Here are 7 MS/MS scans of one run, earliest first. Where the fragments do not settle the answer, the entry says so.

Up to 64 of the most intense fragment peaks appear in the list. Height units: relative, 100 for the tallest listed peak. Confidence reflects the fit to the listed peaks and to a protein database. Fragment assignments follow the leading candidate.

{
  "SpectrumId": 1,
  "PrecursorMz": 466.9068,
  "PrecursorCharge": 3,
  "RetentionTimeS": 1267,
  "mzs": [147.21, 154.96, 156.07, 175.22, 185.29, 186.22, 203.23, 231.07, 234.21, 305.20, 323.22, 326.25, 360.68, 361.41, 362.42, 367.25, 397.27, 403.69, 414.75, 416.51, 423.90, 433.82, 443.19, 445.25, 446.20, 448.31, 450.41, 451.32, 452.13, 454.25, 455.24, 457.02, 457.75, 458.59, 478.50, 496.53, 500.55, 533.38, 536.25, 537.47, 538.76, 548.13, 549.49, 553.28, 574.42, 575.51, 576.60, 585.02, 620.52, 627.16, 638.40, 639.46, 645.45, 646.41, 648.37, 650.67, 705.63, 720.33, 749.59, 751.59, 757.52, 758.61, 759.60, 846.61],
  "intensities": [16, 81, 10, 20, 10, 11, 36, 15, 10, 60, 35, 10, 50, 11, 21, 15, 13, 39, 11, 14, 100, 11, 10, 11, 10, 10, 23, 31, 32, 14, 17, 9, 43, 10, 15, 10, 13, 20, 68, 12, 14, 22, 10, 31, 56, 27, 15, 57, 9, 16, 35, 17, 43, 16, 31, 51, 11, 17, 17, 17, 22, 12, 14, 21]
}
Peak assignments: 147.21 (y1), 203.23 (a2), 231.07 (b2), 234.21 (y2), 305.20 (y3), 423.90 (y8^2+), 433.82 (b7^2+), 533.38 (y5), 548.13 (b9^2+), 553.28 (b4), 585.02 (y10^2+), 627.16 (b11^2+), 648.37 (y6), 650.67 (y11^2+), 749.59 (y7), 751.59 (b6), 846.61 (y8)
Rank 1: VMK[Carbamidomethyl]HPTDLDASK
Conf.: outside chance, 35%
Alternatives: VMKH[Carbamidomethyl]PTDLDASK - outside chance, 25%; [Carbamidomethyl]-VMKHPTDLDASK - outside chance, 10%; something unlisted - outside chance, 30%
The doubt is over which residue is modified.

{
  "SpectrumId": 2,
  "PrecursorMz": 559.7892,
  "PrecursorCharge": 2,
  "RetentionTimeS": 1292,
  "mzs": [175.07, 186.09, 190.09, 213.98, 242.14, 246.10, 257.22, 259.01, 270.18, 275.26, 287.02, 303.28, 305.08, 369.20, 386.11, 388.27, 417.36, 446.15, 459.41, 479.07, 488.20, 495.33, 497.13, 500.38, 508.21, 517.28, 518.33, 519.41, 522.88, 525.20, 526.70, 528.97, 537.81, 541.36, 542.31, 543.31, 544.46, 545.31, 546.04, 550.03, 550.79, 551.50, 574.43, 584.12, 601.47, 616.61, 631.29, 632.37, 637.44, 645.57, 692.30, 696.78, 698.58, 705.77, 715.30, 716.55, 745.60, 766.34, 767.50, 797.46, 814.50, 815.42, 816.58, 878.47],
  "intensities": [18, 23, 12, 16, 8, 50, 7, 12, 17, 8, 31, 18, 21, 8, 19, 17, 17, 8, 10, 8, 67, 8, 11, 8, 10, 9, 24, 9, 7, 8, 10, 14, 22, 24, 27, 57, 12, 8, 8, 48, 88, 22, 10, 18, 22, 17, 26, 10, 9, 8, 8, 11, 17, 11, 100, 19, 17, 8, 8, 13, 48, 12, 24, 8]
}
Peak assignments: 175.07 (y1), 190.09 (a1), 287.02 (b2-H2O), 303.28 (y2), 305.08 (b2), 386.11 (b3-H2O), 417.36 (y3), 488.20 (y4), 500.38 (b4-H2O), 518.33 (b4), 519.41 (b4 M+1), 550.79 (prec-H2O^2+), 601.47 (y5), 631.29 (b5), 632.37 (b5 M+1), 715.30 (y6), 814.50 (y7), 815.42 (y7 M+1)
Rank 1: [Carbamidomethyl]-C[Carbamidomethyl]SVNLANKR
Conf.: favoured, 75%
Alternatives: something unlisted - outside chance, 25%

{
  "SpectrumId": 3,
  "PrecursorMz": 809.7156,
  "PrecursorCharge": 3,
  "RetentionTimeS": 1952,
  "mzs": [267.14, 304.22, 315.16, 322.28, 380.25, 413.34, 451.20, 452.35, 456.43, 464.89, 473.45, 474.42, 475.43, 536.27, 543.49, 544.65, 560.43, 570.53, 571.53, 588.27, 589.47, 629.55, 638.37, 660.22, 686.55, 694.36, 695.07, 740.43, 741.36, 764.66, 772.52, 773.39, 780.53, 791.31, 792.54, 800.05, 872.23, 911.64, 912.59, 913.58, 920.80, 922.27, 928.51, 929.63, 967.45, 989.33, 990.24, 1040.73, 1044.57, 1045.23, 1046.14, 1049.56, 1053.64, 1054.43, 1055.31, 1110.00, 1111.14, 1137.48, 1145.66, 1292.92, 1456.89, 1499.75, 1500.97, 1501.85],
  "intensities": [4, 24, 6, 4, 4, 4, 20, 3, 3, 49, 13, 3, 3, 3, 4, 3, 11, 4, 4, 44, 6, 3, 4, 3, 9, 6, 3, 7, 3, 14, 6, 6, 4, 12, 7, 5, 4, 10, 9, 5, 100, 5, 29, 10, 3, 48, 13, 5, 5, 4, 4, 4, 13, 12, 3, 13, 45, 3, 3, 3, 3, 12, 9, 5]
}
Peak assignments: 304.22 (b3-H2O), 322.28 (b3), 451.20 (b4), 452.35 (b4 M+1), 464.89 (y9^2+), 473.45 (y5), 474.42 (y5 M+1), 560.43 (a5), 588.27 (b5), 694.36 (y13^2+), 872.23 (y16^2+), 911.64 (b8 or y17-H2O^2+), 920.80 (y17^2+), 928.51 (y9), 929.63 (y9 M+1), 989.33 (y18^2+), 1040.73 (b9), 1053.64 (y19^2+), 1110.00 (y20^2+), 1145.66 (y21^2+), 1499.75 (b13)
Rank 1: HALEHPEPESEQN[Deamidated]GLERPGSGR
Conf.: probable, 90%
Alternatives: nothing close
Formula: C100H155N33O38; Monoisotopic mass: 2426.1211 Da; Mass error: +1.6 ppm; Matched intensity: 61%; From protein: Ankyrin repeat domain-containing protein 2 (Ankrd2, Q9WV06); Organism: Mus musculus

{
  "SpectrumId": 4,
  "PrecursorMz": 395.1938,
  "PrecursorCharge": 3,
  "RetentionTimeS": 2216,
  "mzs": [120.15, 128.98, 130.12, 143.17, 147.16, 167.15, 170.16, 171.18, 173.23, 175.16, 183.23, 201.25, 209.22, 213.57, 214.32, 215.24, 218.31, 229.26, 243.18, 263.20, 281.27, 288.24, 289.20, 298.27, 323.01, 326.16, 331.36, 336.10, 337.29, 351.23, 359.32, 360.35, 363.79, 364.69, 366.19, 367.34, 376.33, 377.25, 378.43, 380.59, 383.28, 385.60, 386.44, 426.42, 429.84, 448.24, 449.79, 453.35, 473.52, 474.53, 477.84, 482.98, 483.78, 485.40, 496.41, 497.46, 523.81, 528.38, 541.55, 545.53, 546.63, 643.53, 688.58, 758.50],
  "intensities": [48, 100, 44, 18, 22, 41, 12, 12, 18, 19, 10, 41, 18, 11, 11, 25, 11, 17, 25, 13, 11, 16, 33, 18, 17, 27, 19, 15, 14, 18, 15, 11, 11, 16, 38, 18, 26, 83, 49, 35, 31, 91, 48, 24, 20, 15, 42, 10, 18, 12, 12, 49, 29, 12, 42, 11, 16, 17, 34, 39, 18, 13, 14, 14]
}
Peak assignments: 120.15 (immonium F), 147.16 (y1), 167.15 (a1), 218.31 (y2), 289.20 (y3), 298.27 (a2), 326.16 (b2), 383.28 (b3), 426.42 (y4), 429.84 (y8^2+), 448.24 (b7^2+), 496.41 (b4), 497.46 (b4 M+1), 541.55 (y5), 643.53 (b5), 688.58 (y6), 758.50 (b6)
Rank 1: [Carbamidomethyl]-HMGLFDHAAK
Conf.: uncertain, 50%
Alternatives: HM[Carbamidomethyl]GLFDHAAK - outside chance, 10%; H[Carbamidomethyl]MGLFDHAAK - outside chance, 10%; something unlisted - outside chance, 30%
The doubt is over which residue is modified.

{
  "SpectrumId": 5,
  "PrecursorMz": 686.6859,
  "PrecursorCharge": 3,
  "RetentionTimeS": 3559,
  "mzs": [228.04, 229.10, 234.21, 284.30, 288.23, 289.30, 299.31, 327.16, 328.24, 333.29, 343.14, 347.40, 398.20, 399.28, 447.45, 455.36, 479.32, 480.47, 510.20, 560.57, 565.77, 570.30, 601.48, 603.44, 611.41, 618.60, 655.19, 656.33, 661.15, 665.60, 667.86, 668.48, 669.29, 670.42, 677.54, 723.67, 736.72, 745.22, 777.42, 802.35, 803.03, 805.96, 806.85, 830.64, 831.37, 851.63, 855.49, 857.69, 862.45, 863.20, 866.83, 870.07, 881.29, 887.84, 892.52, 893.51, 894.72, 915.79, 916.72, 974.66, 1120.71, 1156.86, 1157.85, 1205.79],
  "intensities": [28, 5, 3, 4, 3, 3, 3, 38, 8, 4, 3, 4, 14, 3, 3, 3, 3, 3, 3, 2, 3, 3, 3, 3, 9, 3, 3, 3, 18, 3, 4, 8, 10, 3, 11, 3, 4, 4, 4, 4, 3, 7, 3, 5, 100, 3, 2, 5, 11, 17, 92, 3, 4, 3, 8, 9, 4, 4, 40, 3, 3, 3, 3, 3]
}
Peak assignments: 228.04 (b2), 284.30 (y2), 327.16 (b3), 398.20 (b4), 399.28 (b4 M+1), 455.36 (b5), 570.30 (b6), 611.41 (y16^3+), 802.35 (y13^2+), 831.37 (y14^2+), 855.49 (y7), 866.83 (y15^2+), 893.51 (b9-H2O)
Rank 1: [Carbamyl]-AIVAGDQNVEYKGTVWHK
Conf.: probable, 90%
Alternatives: nothing close
Formula: C92H140N26O28; Monoisotopic mass: 2057.0330 Da; Mass error: +1.4 ppm; Matched intensity: 53%; From protein: Four and a half LIM domains protein 1 (Fhl1, P97447); Organism: Mus musculus

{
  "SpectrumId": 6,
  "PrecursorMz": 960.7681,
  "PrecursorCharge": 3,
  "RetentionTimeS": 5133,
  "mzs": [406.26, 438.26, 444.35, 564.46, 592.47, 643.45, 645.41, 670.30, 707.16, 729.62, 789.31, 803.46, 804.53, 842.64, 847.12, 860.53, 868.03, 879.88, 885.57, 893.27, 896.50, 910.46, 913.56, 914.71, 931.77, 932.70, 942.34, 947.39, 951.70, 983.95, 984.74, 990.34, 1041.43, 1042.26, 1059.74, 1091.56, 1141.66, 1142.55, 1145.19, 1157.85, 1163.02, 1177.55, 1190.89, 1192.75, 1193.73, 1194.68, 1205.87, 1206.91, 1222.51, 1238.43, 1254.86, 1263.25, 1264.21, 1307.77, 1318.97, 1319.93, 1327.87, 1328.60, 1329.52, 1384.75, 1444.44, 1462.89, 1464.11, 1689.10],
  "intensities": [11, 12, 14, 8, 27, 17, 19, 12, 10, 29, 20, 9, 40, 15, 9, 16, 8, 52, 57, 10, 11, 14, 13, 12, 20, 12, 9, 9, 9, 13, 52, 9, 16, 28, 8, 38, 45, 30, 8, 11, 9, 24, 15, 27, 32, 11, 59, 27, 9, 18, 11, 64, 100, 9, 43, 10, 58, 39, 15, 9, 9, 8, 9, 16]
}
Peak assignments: 406.26 (y3), 592.47 (y4), 729.62 (y5), 789.31 (y12^2+), 842.64 (y6-H2O or y21^3+), 860.53 (y6), 885.57 (y22^3+), 910.46 (y14^2+), 913.56 (y7-H2O), 931.77 (y7), 932.70 (y7 M+1), 1141.66 (y18^2+), 1145.19 (b20^2+), 1192.75 (y9), 1205.87 (y20^2+), 1238.43 (b21^2+), 1263.25 (y21^2+), 1307.77 (y10), 1318.97 (y22-H2O^2+), 1327.87 (y22^2+), 1689.10 (b15)
Rank 1: LLEN[Deamidated]GATVDFQDRLDC[Carbamidomethyl]TAMHWAC[Carbamidomethyl]R
Conf.: outside chance, 35%
Alternatives: LLENGATVDFQ[Deamidated]DRLDC[Carbamidomethyl]TAMHWAC[Carbamidomethyl]R - outside chance, 35%; something unlisted - outside chance, 30%
The doubt is over which residue is modified.

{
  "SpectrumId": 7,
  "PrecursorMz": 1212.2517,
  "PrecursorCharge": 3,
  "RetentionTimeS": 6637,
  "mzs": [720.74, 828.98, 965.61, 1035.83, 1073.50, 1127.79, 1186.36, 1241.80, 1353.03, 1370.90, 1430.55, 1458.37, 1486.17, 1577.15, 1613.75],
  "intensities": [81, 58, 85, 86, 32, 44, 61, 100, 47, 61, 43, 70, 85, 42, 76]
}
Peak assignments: 720.74 (y6), 1035.83 (b8), 1127.79 (y9), 1186.36 (y21^2+), 1241.80 (y11), 1430.55 (y25^2+)
Rank 1: KIEFEQFLPMMQAISNNKDQGGYEDFVEGLR picked at isotope +1
Conf.: outside chance, 35%
Alternatives: KIEFEQFLPMMQAISNNKDQ[Deamidated]GGYEDFVEGLR - outside chance, 10%; KIEFEQFLPMMQAISNN[Deamidated]KDQGGYEDFVEGLR - outside chance, 5%; KIEFEQFLPMMQAISN[Deamidated]NKDQGGYEDFVEGLR - outside chance, 5%; something unlisted - uncertain, 45%

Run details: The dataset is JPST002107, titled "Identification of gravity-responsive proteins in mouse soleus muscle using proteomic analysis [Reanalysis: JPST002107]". Organism: Mus musculus. Protease: trypsin. Instrument = LTQ Orbitrap Elite; fragmentation = CID. Fragment tolerance: 0.5 m/z.